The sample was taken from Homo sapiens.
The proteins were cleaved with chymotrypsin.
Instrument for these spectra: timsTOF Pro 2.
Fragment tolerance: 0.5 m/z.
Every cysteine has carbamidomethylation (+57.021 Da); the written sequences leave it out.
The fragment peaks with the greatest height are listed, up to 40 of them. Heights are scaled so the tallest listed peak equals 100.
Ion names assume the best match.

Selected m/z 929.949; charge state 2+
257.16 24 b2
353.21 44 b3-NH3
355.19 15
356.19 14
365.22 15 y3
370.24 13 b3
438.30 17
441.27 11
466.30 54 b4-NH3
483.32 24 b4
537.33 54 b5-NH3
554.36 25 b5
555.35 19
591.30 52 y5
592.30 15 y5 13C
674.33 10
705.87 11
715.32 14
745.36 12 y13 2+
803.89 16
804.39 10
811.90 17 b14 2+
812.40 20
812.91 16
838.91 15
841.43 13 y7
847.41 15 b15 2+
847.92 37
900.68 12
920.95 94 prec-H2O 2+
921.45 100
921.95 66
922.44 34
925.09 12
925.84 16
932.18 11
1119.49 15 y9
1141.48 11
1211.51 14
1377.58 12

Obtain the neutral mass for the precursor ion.
Applying (m/z − 1.00728) × 2 yields 1857.883 Da.

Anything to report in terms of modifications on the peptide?
Nope.

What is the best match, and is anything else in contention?
#1 QQILAGEYDHLPEQAF (99%)